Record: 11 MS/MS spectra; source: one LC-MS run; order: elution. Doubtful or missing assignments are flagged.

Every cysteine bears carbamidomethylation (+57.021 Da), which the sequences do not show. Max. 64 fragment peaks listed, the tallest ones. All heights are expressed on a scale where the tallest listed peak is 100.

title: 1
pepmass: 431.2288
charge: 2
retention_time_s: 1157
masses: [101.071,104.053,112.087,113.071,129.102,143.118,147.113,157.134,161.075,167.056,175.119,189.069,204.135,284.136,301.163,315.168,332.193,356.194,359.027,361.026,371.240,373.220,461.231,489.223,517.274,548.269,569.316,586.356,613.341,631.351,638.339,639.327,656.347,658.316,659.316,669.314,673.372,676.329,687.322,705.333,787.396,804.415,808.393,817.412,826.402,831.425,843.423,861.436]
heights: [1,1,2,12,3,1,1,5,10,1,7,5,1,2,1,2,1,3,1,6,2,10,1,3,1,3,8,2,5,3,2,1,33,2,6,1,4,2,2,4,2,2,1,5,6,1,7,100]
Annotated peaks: no ion series assigned
Matches: not identified
A peptide near this m/z would explain some peaks: GMSGRPTR (2+), giving y1 175.119, b2 189.069, y3 373.220, b5 489.223, y6 673.372, b7 687.322, y7 804.415

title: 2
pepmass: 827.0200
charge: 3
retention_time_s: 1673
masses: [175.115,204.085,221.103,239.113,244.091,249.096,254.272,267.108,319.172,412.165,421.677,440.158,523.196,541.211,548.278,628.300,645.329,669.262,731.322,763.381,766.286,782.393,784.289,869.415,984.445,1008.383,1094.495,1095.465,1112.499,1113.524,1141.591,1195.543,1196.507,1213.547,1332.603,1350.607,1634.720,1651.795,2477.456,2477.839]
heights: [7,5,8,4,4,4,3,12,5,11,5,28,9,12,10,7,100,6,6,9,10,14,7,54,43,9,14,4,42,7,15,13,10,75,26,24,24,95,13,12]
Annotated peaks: no ion series assigned
Matches: unknown

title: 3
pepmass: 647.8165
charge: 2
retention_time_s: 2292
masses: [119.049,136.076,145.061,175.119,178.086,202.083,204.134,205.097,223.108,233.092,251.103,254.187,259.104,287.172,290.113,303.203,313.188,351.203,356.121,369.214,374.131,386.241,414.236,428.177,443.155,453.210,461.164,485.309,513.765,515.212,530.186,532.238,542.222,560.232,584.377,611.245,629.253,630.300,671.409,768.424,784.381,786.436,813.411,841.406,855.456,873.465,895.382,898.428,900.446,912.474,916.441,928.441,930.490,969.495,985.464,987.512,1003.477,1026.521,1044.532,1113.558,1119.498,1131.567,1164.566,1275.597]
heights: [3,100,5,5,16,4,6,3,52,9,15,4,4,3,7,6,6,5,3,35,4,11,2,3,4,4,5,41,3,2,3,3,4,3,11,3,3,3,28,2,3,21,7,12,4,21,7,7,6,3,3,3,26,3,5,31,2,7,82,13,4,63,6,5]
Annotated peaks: no ion series assigned
Matches: unassigned

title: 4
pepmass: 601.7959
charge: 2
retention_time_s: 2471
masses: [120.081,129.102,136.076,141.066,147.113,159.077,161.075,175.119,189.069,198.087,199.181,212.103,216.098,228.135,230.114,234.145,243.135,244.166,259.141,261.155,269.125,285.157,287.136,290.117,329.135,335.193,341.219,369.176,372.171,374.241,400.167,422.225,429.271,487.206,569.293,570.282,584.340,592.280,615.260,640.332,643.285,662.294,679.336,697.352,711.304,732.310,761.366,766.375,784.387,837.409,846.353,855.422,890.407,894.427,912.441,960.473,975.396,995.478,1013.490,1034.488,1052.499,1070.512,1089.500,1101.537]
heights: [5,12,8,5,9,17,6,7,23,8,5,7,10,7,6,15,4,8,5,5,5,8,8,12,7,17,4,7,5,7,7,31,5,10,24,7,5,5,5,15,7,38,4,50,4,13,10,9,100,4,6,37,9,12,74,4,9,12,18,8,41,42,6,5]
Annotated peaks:
175.119,y1
662.294,y5
761.366,y6
890.407,y7
1089.500,y9
Matches:
* LAQEVPTECR, probability 80%

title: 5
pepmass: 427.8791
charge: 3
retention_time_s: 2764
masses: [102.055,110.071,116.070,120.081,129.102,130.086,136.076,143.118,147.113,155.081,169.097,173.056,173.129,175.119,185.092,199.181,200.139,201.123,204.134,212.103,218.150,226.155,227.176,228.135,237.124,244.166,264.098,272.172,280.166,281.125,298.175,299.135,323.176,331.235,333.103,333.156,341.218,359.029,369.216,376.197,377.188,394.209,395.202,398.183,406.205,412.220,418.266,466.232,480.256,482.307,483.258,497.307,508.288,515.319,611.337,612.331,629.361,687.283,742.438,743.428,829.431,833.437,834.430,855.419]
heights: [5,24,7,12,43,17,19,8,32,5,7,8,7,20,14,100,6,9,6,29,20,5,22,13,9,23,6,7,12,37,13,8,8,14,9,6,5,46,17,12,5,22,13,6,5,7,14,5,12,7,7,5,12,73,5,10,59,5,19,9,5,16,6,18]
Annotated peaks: no ion series assigned
Matches: no confident match
A peptide near this m/z would explain some peaks: IINPSIAK (2+), giving y1 147.113, y2 218.150, b2 227.176, y3 331.235, b3 341.218, y4 418.266, y5 515.319, y6 629.361

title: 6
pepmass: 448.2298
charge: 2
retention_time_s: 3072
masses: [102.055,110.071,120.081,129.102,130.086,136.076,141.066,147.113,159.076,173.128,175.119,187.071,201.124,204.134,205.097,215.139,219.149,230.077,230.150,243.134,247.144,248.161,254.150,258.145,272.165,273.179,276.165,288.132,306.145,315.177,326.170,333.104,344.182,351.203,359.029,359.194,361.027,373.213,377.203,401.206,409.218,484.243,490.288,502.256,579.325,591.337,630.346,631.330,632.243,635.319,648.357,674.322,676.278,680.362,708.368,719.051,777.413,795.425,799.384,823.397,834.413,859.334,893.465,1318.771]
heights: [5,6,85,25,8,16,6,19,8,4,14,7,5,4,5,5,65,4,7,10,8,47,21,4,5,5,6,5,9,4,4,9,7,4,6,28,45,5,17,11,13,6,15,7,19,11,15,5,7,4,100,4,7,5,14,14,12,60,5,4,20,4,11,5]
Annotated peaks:
147.113,y1
204.134,y2
351.203,y3
680.362,y6
129.102,y1-H2O
130.086,y1-NH3
674.322,b6-H2O
120.081,imm F
Matches:
* SQLTDFGK, probability 50%
Likely co-fragmented peptide: VFGTLETK (2+), giving b2 247.144, y2 248.161, y3 377.203, y4 490.288, y5 591.337, y6 648.357, y7 795.425

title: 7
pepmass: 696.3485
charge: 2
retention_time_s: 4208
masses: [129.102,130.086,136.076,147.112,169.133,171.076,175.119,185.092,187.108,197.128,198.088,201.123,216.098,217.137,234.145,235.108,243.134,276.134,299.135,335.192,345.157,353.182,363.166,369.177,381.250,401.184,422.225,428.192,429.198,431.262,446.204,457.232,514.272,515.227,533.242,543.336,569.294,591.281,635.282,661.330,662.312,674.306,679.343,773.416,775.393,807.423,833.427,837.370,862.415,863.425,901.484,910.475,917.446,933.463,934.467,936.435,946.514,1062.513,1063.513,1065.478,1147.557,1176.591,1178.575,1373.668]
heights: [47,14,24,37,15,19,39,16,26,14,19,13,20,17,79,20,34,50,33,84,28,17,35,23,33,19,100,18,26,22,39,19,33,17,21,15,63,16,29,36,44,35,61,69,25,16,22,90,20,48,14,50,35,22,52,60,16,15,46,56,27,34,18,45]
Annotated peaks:
175.119,y1
591.281,y5
662.312,y6
775.393,y7
862.415,y8
933.463,y9
1062.513,y10
216.098,b2
198.088,b2-H2O
863.425,y8+i
934.467,y9+i
1063.513,y10+i
Matches:
* QSLEASLAETEGR via the M+1 peak, probability 85%

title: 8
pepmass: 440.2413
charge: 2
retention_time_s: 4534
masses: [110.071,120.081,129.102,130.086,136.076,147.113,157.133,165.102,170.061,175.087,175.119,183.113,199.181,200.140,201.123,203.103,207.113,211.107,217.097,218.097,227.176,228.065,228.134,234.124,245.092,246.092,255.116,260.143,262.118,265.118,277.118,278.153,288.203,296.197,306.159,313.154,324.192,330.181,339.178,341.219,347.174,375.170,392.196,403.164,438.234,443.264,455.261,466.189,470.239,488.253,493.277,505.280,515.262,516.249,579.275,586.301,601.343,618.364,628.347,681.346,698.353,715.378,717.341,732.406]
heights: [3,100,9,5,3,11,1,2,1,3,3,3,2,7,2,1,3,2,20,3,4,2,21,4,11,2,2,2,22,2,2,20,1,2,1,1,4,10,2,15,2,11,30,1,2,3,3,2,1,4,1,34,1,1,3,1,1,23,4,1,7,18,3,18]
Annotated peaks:
147.113,y1
278.153,y2
392.196,y3
505.280,y4
618.364,y5
732.406,y6
262.118,b2
129.102,y1-H2O
130.086,y1-NH3
260.143,y2-H2O
375.170,y3-NH3
488.253,y4-NH3
601.343,y5-NH3
715.378,y6-NH3
245.092,b2-NH3
234.124,a2
199.181,int(IL-CO)
200.140,int(NI-CO)
218.097,int(NM-CO)
227.176,int(IL)
228.134,int(NI)
246.092,int(NM)
341.219,int(NIL)
455.261,int(NILN)
120.081,imm F
Matches:
* FNILNMK, probability 95%

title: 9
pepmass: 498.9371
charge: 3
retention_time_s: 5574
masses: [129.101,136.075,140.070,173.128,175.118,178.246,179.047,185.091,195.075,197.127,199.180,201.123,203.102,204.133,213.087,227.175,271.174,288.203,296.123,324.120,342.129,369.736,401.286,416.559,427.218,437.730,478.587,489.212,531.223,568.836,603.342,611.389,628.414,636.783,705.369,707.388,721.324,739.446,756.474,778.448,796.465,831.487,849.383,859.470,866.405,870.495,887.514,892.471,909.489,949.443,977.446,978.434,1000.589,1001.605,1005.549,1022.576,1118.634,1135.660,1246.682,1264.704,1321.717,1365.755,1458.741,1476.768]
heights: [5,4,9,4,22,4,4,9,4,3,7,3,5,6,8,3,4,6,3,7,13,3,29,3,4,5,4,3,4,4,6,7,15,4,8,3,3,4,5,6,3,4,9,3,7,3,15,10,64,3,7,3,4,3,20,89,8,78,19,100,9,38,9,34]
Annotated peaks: no ion series assigned
Matches: none found

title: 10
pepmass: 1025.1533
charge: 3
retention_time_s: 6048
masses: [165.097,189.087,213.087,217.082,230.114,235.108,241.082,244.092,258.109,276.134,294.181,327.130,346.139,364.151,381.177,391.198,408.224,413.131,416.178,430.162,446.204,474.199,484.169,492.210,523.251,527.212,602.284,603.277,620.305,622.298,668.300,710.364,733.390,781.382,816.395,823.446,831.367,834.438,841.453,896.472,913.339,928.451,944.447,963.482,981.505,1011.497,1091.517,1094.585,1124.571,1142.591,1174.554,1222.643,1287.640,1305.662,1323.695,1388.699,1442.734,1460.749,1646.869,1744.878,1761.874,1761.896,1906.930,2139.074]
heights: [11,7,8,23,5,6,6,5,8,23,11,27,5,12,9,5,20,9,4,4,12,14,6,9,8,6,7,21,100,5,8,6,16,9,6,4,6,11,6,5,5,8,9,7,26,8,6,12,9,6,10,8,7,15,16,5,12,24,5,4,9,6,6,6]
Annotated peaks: no ion series assigned
Matches: unknown

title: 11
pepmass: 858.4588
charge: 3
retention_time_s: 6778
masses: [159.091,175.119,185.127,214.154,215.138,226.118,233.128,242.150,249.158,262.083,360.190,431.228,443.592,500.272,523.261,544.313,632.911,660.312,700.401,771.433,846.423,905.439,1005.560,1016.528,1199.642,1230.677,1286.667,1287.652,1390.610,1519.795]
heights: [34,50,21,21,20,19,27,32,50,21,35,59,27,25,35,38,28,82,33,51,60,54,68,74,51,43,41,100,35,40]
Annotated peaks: no ion series assigned
Matches: no confident match

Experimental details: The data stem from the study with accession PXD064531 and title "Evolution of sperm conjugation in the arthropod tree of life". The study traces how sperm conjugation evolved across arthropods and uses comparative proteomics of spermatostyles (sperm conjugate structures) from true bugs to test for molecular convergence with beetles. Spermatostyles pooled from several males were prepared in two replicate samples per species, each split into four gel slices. The sample: organism: Cuerna striata; material: spermatostyles (pooled from several males); extract: SDS-PAGE gel slice, in-gel tryptic digest; fraction: gel slice 4. The digestion used trypsin. Instrument = Orbitrap Fusion Lumos.